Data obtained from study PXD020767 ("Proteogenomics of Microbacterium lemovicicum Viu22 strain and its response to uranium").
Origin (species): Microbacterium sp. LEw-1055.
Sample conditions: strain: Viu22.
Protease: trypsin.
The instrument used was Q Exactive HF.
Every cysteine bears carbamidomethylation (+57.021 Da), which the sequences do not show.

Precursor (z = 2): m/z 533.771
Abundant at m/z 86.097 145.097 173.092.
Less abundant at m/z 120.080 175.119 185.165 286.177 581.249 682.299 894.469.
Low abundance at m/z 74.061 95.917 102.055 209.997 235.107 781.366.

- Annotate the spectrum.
  * 74.061 = a1
* 86.097 = Imm-L/I
* 145.097 = a2
* 173.092 = b2
* 175.119 = y1
* 286.177 = b3
* 581.249 = y5
* 682.299 = y6
* 781.366 = y7

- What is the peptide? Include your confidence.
  TALVTMSMGR, probability 0.99

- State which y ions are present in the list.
  y1, y5, y6 and y7.

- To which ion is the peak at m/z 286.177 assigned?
  The ion b3 accounts for m/z 286.177: the first 3 residues (TAL), charge 1+.

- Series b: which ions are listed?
  b2 and b3.

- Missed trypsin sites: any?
  There are none.